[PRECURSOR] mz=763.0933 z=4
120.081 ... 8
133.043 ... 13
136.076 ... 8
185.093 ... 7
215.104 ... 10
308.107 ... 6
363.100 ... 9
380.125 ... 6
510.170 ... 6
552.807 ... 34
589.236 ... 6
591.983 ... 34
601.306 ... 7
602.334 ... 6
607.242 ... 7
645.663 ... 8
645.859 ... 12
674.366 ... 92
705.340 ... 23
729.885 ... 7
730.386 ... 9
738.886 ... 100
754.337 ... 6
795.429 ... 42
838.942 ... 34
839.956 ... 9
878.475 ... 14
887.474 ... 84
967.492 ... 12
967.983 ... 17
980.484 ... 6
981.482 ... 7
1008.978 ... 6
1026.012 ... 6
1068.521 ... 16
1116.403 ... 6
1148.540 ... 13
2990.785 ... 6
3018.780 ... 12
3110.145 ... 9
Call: VDSSSMFC[+57.0215]SDC[+57.0215]PSLEGSVPHLRPASGNR
Reliability: confident, 99%
Modifications: carbamidomethylation on C8 and carbamidomethylation on C11
Chemical formula: C124H197N39O45S3
Share of listed intensity explained: 82%
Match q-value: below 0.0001
Protein's organism: Mus musculus
Measured neutral mass: 3048.344 Da
Annotation: y6 = 601.306, y10²⁺ = 552.807, y11²⁺ = 602.334, y12²⁺ = 645.859, y13²⁺ = 674.366, y14²⁺ = 738.886, y15²⁺ = 795.429, y16²⁺ = 838.942, y17²⁺ = 887.474, y17³⁺ = 591.983, y18²⁺ = 967.492, y20²⁺ = 1068.521, y21²⁺ = 1148.540, b2 = 215.104, b6 = 607.242, b10 = 1116.403, y14-H2O²⁺ = 729.885, y14-NH3²⁺ = 730.386, y17-H2O²⁺ = 878.475, b6-H2O = 589.236, PS internal = 185.093, FC[+57.0215] internal = 308.107, C[+57.0215]SD internal = 363.100, FC[+57.0215]SD internal = 510.170, imm(F) = 120.081, imm(C(cam)) = 133.043

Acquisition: Taxon: Mus musculus. Digested with trypsin. Fragmentation: HCD; instrument: Orbitrap Exploris 480.